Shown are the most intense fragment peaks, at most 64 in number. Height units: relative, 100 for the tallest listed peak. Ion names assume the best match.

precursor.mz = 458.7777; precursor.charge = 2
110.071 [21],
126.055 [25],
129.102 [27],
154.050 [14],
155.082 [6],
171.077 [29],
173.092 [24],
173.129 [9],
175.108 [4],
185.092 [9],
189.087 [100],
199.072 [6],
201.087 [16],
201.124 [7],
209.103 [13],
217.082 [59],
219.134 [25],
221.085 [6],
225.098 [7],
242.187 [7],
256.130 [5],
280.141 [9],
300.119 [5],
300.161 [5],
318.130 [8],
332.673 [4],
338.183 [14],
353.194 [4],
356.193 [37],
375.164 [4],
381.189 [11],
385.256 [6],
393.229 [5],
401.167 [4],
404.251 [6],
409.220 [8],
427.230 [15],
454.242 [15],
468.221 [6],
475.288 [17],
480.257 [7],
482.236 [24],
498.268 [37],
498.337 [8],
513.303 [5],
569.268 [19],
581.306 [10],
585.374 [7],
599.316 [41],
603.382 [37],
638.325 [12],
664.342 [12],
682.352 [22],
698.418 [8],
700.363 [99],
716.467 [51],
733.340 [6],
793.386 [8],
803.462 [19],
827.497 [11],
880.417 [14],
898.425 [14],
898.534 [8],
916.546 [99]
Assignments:
a2: 173.092
b2: 201.087
y2-H2O: 201.124
y2: 219.134
b8 2+: 393.229
y4: 404.251
y5: 475.288
b5: 513.303
y6-H2O: 585.374
y6: 603.382
b7: 698.418
y7: 716.467
y8-H2O: 827.497
prec: 916.546
Best candidate: AEIKAGKSL (prob. 99%)
Precursor mass error: +2.1 ppm
Bonds covered: 6 of 8
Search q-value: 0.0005
From protein: Espin (ESPN, B1AK53)
Residues: 657-665
Probably mixed in: SETTAAHSL/2 at m/z 458.72, with b2 217.082, b3 318.130, y3 356.193, y4 427.230, y5 498.268, y6 599.316, y7 700.363

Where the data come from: The specimen is from Homo sapiens. The sample: material: primary tumor tissue (sigmoid colon); clinical group: colon adenocarcinoma; extract: HLA class I peptides (W6/32 immunoprecipitation). Prep note: protease digestion skipped. MS used: Orbitrap Ascend.